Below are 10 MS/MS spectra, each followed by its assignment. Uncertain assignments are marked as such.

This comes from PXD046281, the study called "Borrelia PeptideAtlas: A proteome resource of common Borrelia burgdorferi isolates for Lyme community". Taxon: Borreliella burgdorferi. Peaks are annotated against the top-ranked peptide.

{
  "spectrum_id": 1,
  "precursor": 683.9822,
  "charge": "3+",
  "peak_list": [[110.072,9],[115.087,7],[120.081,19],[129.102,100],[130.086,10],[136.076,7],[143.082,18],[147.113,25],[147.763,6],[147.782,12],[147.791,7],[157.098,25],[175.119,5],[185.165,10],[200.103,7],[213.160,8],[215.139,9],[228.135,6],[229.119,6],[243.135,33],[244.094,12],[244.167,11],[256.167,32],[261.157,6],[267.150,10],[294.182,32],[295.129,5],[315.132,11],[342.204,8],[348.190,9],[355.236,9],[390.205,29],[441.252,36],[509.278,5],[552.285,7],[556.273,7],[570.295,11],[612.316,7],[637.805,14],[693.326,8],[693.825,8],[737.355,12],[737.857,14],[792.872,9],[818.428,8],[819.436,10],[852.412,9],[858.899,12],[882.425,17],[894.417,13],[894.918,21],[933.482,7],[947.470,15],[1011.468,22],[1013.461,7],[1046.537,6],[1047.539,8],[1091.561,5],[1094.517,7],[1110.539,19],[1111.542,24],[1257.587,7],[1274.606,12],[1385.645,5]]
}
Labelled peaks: no ion series assigned
Leading candidate: not identified
Precursor neutral mass: 2048.925 Da

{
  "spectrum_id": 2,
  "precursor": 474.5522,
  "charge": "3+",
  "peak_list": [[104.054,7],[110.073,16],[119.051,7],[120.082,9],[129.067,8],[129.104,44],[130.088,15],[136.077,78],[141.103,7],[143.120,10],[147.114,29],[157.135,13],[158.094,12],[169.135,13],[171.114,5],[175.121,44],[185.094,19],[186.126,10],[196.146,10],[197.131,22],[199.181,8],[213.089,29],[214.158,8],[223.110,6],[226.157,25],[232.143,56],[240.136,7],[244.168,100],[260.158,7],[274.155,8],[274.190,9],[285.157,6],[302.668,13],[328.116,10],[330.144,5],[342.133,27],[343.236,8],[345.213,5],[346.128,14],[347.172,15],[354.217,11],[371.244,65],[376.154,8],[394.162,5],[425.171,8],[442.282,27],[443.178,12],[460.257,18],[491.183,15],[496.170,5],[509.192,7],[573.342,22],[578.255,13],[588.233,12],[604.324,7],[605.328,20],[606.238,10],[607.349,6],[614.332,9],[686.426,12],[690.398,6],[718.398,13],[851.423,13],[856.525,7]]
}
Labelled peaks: no ion series assigned
Leading candidate: unknown
Precursor neutral mass: 1420.635 Da

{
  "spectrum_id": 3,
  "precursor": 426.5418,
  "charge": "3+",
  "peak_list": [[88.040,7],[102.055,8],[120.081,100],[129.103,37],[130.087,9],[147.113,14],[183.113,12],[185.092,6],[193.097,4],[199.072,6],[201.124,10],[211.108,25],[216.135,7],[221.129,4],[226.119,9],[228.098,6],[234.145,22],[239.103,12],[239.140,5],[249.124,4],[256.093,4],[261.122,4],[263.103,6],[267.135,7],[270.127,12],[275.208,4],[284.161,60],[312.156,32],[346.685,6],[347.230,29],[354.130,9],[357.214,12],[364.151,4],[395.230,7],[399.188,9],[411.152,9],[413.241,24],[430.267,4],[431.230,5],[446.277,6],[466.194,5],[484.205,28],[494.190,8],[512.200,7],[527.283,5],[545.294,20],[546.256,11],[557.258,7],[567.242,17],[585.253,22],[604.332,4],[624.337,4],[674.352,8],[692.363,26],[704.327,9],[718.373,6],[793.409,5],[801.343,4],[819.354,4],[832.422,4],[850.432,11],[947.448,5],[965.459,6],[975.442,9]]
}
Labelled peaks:
147.113,y1 +K
234.145,y2 +S
347.230,y3 +L
201.124,b2 +SL
129.103,y1-H2O
130.087,y1-NH3
216.135,y2-H2O
466.194,y8-NH3++
183.113,b2-H2O
312.156,b3-H2O
102.055,imm E
Leading candidate: SLEASY[+79.9663]SLLSK
Certainty: 30%
Other possibilities: SLEAS[+79.9663]YSLLSK (prob. 25%); SLEASYS[+79.9663]LLSK (prob. 20%); S[+79.9663]LEASYSLLSK (prob. 15%)
Precursor neutral mass: 1276.604 Da

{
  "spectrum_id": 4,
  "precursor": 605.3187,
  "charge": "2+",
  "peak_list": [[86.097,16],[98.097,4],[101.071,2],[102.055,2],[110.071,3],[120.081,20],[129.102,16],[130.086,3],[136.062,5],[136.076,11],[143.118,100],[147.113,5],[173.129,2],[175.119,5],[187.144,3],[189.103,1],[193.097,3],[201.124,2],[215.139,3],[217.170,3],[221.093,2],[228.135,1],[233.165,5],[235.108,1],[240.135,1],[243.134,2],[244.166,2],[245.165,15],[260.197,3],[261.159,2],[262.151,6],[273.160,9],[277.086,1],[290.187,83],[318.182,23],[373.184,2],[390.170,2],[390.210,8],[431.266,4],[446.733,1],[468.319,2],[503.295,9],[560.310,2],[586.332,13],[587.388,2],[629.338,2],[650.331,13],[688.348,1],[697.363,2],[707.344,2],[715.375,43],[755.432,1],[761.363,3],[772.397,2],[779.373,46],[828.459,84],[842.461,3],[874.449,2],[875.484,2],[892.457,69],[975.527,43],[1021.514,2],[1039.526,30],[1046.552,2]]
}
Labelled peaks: no ion series assigned
Leading candidate: none found
Precursor neutral mass: 1208.623 Da

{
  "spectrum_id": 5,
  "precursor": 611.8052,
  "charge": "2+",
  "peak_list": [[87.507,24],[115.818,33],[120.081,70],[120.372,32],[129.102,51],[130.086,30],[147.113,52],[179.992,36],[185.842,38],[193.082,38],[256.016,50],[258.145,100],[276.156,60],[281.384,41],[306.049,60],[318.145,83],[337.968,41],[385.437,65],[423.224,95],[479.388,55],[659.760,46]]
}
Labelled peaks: no ion series assigned
Leading candidate: unknown
Precursor neutral mass: 1221.596 Da

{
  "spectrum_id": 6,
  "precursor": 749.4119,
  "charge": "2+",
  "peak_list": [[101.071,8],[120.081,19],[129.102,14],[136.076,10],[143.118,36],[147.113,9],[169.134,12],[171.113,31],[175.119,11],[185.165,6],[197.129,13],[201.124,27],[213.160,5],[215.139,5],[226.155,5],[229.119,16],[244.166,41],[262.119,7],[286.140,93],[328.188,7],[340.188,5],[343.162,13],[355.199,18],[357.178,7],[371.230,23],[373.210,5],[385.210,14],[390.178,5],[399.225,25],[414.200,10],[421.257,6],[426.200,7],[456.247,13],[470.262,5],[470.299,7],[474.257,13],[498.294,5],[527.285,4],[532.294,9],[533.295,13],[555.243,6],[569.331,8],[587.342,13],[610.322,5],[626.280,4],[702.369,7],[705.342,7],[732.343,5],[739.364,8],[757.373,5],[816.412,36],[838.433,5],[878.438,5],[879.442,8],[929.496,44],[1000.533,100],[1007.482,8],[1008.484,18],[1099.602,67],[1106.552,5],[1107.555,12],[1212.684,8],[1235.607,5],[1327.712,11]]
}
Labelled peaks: no ion series assigned
Leading candidate: unknown
Precursor neutral mass: 1496.809 Da

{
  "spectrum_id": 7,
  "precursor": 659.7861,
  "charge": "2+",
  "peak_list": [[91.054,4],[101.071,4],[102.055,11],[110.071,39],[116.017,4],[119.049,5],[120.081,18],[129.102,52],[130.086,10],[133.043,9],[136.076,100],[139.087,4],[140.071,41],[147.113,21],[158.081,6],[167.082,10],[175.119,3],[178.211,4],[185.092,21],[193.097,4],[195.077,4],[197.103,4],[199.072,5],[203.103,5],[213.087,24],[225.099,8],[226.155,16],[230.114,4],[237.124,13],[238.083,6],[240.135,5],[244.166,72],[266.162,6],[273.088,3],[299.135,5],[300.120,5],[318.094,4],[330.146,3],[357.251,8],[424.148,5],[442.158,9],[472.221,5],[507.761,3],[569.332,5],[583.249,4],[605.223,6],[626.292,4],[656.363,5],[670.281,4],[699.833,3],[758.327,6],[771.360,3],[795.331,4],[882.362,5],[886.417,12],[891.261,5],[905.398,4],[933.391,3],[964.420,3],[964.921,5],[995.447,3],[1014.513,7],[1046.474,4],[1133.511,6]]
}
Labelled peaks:
147.113,y1 +K
244.166,y2 +P
357.251,y3 +L
569.332,y5 +PD
656.363,y6 +S
886.417,y8 +DD
1014.513,y9 +K
507.761,y9++
129.102,y1-H2O
130.086,y1-NH3
226.155,y2-H2O
300.120,int DSP
318.094,int DDS
110.071,imm H
Leading candidate: S[+79.9663]HKDDSPDLPK
Certainty: 99%
Chemical formula: C52H84N15O23P; Bonds covered: 7 of 10; Precursor neutral mass: 1317.558 Da; Residues whose order the peaks leave open: S1-H2, P7-D8

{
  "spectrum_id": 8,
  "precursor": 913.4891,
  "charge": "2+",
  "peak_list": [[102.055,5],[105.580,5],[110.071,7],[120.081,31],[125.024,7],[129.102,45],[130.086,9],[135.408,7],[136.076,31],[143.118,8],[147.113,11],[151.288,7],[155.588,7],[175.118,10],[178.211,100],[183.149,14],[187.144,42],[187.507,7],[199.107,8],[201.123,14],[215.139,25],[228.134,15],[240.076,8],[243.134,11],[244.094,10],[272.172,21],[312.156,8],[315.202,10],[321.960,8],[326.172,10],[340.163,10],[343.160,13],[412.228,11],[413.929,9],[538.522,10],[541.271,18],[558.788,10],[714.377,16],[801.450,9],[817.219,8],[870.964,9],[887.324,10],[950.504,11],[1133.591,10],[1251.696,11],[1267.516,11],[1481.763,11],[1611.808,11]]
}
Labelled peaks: no ion series assigned
Leading candidate: unassigned
Precursor neutral mass: 1824.964 Da

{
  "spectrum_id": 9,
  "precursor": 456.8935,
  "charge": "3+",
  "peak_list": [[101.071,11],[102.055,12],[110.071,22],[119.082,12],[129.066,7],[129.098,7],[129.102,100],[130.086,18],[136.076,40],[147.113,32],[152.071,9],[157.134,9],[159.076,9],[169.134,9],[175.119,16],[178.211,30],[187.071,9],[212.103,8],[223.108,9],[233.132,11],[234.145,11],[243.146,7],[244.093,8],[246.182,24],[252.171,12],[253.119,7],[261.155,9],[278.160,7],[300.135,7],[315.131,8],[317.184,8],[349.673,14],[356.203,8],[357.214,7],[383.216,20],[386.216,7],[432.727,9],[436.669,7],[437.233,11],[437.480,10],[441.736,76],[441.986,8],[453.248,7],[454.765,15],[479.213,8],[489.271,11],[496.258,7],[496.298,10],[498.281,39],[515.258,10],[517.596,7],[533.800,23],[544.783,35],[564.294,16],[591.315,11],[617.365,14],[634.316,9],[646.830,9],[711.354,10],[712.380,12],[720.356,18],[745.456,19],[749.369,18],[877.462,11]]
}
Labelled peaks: no ion series assigned
Leading candidate: no reliable match
Precursor neutral mass: 1367.659 Da

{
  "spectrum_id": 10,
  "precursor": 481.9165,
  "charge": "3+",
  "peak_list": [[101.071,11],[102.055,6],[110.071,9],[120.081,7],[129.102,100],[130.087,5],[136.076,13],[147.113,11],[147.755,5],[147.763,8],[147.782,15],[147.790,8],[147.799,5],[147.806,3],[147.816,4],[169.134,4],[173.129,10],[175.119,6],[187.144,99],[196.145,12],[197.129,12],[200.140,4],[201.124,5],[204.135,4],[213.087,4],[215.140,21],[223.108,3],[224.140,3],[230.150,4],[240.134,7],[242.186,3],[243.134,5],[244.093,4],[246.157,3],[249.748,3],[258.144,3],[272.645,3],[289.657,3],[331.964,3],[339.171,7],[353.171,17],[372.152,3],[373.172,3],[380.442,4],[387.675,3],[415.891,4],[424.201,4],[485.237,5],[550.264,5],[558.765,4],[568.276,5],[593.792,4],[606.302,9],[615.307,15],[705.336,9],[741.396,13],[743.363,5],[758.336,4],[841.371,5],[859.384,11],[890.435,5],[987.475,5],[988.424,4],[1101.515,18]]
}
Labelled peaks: no ion series assigned
Leading candidate: no reliable match
Precursor neutral mass: 1442.728 Da